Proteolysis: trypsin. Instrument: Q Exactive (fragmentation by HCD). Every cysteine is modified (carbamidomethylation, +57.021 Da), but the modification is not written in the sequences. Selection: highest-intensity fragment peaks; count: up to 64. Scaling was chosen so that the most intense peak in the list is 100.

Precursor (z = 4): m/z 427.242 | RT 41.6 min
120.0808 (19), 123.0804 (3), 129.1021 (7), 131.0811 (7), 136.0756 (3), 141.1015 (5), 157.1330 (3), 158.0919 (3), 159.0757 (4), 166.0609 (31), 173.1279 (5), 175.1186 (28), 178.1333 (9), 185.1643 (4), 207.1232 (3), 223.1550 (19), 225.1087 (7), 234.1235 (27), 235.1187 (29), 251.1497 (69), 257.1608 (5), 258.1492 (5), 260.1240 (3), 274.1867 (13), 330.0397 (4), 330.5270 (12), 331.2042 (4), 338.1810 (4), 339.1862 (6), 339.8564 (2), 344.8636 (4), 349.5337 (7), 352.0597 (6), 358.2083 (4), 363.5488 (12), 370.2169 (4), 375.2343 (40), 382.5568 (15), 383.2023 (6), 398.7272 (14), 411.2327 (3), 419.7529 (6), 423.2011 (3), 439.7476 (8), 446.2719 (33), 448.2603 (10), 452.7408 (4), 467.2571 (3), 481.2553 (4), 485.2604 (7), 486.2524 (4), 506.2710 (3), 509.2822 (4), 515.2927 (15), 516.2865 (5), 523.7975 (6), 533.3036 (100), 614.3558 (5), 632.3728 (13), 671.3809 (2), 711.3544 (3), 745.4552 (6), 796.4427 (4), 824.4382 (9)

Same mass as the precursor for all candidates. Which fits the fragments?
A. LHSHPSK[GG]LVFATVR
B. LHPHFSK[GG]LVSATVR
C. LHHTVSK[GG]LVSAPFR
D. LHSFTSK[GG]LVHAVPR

Selected: B, LHPHFSK[GG]LVSATVR.

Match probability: 0.99
Fragment annotation: 175.1186 y(1); 274.1867 y(2); 375.2343 y(3); 446.2719 y(4); 533.3036 y(5); 632.3728 y(6); 745.4552 y(7); 251.1497 b(2); 485.2604 b(4); 481.2553 b(7)++; 158.0919 y(1)-NH3; 257.1608 y(2)-NH3; 358.2083 y(3)-NH3; 515.2927 y(5)-H2O; 258.1492 y(5)-H2O++; 614.3558 y(6)-H2O; 223.1550 a(2); 131.0811 internal SA-CO; 159.0757 internal SA; 207.1232 internal HP-CO; 235.1187 internal HP; 260.1240 internal SAT; 711.3544 internal PHFSK[GG]; 824.4382 internal PHFSK[GG]L; 120.0808 imm. F